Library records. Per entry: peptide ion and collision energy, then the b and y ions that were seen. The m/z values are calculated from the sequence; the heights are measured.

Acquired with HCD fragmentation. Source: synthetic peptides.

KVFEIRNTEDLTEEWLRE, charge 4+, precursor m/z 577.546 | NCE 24
mass = 148.060; intensity = 100; assignment = y1
mass = 302.166; intensity = 5; assignment = y4^2
mass = 304.162; intensity = 7; assignment = y2
mass = 366.687; intensity = 2; assignment = y5^2
mass = 417.246; intensity = 12; assignment = y3
mass = 481.733; intensity = 2; assignment = y7^2
mass = 482.924; intensity = 6; assignment = b12^3
mass = 559.304; intensity = 13; assignment = b9^2
mass = 603.325; intensity = 21; assignment = y4
mass = 616.817; intensity = 23; assignment = b10^2
mass = 673.359; intensity = 25; assignment = b11^2
mass = 720.708; intensity = 7; assignment = b17^3
mass = 723.883; intensity = 16; assignment = b12^2
mass = 732.367; intensity = 16; assignment = y5
mass = 788.404; intensity = 17; assignment = b13^2
mass = 852.926; intensity = 14; assignment = b14^2
mass = 861.410; intensity = 9; assignment = y6

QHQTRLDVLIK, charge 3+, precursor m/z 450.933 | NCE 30
mass = 147.113; intensity = 100; assignment = y1
mass = 260.197; intensity = 23; assignment = y2
mass = 266.125; intensity = 7; assignment = b2
mass = 373.281; intensity = 3; assignment = y3
mass = 428.784; intensity = 3; assignment = y7^2
mass = 440.225; intensity = 9; assignment = b7^2
mass = 472.349; intensity = 12; assignment = y4
mass = 479.308; intensity = 22; assignment = y8^2
mass = 489.759; intensity = 15; assignment = b8^2
mass = 543.338; intensity = 58; assignment = y9^2
mass = 546.301; intensity = 2; assignment = b9^2
mass = 602.844; intensity = 4; assignment = b10^2
mass = 611.867; intensity = 14; assignment = y10^2
mass = 879.443; intensity = 3; assignment = b7
mass = 978.512; intensity = 3; assignment = b8
mass = 1091.596; intensity = 6; assignment = b9

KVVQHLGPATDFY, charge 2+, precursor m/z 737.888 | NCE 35
mass = 182.081; intensity = 100; assignment = y1
mass = 327.239; intensity = 3; assignment = b3
mass = 329.150; intensity = 16; assignment = y2
mass = 381.735; intensity = 4; assignment = b7^2
mass = 430.261; intensity = 2; assignment = b8^2
mass = 465.780; intensity = 5; assignment = b9^2
mass = 516.303; intensity = 3; assignment = b10^2
mass = 573.817; intensity = 27; assignment = b11^2
mass = 592.357; intensity = 9; assignment = b5
mass = 647.351; intensity = 3; assignment = b12^2
mass = 705.441; intensity = 14; assignment = b6
mass = 713.314; intensity = 4; assignment = y6
mass = 762.462; intensity = 7; assignment = b7
mass = 770.336; intensity = 3; assignment = y7
mass = 930.552; intensity = 4; assignment = b9
mass = 1020.479; intensity = 2; assignment = y9
mass = 1031.600; intensity = 2; assignment = b10
mass = 1146.627; intensity = 8; assignment = b11

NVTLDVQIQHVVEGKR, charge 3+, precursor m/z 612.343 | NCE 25
mass = 175.119; intensity = 1; assignment = y1
mass = 214.119; intensity = 12; assignment = b2
mass = 315.166; intensity = 2; assignment = b3
mass = 360.235; intensity = 1; assignment = y3
mass = 412.741; intensity = 1; assignment = y7^2
mass = 428.250; intensity = 1; assignment = b4
mass = 489.278; intensity = 1; assignment = y4
mass = 533.312; intensity = 1; assignment = y9^2
mass = 543.277; intensity = 1; assignment = b5
mass = 588.346; intensity = 1; assignment = y5
mass = 597.341; intensity = 3; assignment = y10^2
mass = 646.875; intensity = 6; assignment = y11^2
mass = 687.415; intensity = 1; assignment = y6
mass = 704.389; intensity = 15; assignment = y12^2
mass = 760.931; intensity = 19; assignment = y13^2
mass = 811.455; intensity = 100; assignment = y14^2
mass = 824.474; intensity = 1; assignment = y7
mass = 860.989; intensity = 1; assignment = y15^2
mass = 952.532; intensity = 1; assignment = y8
mass = 1065.616; intensity = 1; assignment = y9